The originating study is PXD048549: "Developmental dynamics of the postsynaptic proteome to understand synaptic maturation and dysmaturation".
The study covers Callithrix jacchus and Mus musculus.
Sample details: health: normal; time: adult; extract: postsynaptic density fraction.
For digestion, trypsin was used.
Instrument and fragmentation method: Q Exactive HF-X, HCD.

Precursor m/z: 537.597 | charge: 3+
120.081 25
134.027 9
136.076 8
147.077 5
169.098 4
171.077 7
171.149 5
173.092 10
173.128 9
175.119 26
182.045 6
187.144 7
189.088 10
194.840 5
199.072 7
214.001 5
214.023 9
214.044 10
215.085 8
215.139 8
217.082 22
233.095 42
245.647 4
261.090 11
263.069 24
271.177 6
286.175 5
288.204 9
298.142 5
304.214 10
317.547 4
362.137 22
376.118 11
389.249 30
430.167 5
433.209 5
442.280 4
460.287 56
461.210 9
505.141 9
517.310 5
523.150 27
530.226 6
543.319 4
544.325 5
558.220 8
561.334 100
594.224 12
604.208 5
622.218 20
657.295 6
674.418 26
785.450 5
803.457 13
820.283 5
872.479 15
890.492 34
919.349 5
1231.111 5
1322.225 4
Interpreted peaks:
561.334 y(5)
460.287 y(4)
233.095 a(2)
890.492 y(8)
389.249 y(3)
523.150 b(4)
175.119 y(1)
674.418 y(6)
263.069 int(DM[Oxidation])
362.137 int(VDM[Oxidation])
217.082 int(SE)
622.218 b(5)
872.479 y(8)-H2O
803.457 y(7)
594.224 a(5)
261.090 b(2)
376.118 b(3)
189.088 int(SE-CO)
173.092 int(TA)
288.204 y(2)
505.141 b(4)-H2O
134.027 a(1)
558.220 b(5)-CH4SO
215.139 int(LT)
199.072 int(SE-H2O)
187.144 int(LT-CO)
271.177 y(2)-NH3
919.349 b(8)-H2O
785.450 y(7)-H2O
433.209 int(M[Oxidation]VVS)
286.175 int(VVS)
604.208 b(5)-H2O
442.280 y(4)-H2O
543.319 y(5)-H2O
Ranked matches:
* C[Carboxymethyl]VDM[Oxidation]VVSELTATIR | very high
Modified residues: carboxymethylation on C1 and oxidation on M4
Monoisotopic mass: 1609.7691 Da
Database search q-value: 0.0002
From protein: Dynamin-1 (DNM1, F7A1D6)
Protein positions: 427-440
Species: Callithrix jacchus
Stretches of unproven order: C1-V2